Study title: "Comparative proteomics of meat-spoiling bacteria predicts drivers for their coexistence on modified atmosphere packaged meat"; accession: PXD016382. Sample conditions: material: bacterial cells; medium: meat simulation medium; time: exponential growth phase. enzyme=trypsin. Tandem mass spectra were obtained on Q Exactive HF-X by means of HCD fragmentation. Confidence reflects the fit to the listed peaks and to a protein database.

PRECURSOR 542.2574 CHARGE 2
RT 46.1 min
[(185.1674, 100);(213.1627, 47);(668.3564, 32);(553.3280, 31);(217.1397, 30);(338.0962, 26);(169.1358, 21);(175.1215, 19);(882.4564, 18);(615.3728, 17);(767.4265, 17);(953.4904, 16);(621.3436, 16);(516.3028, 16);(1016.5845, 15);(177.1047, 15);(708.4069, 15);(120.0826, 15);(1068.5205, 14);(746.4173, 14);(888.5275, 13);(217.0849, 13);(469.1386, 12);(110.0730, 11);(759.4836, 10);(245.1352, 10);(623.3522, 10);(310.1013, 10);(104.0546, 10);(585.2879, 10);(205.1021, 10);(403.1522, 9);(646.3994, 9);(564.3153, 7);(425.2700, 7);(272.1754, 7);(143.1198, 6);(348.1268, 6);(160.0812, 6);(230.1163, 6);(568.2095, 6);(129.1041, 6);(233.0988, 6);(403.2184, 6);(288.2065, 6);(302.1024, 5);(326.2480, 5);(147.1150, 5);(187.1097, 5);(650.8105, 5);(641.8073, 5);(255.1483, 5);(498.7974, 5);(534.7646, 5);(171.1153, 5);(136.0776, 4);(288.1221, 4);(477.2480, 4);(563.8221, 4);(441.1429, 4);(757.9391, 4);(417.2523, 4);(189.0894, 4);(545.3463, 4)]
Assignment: C[+39.9949]GHMVLMPR
Match probability: 70%
Fragment annotation: b3 at 338.10, y1 at 175.12, y5 at 615.37, y4 at 516.30, y6 at 746.42, b4 at 469.14, imm H at 110.07, a3 at 310.10, imm M at 104.05, y2 at 272.18, b5 at 568.21, y3 at 403.22, y2-NH3 at 255.15, a4 at 441.14